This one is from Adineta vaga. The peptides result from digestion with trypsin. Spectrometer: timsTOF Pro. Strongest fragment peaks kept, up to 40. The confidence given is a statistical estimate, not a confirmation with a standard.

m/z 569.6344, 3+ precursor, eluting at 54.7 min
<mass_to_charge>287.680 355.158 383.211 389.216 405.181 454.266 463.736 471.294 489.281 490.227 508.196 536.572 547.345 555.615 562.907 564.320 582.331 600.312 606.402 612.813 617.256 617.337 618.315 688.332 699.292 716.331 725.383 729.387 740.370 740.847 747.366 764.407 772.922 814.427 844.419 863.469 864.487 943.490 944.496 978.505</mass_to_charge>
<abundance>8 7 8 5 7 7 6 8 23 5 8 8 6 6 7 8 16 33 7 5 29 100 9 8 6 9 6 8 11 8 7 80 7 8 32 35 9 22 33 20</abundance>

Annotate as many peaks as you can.
454.266: b4
463.736: b8-NH3²⁺
489.281: y4
490.227: QFDV internal
564.320: b5-H2O
582.331: b5
600.312: y5-NH3
617.256: PEQFD internal
617.337: y5
618.315: y10-H2O²⁺
716.331: PEQFDV internal
729.387: b6
740.370: y12²⁺
747.366: y6-NH3
764.407: y6
844.419: b7
863.469: y7
943.490: b8
978.505: y8

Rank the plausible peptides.
KVPEQFDVFQNSIR [99%]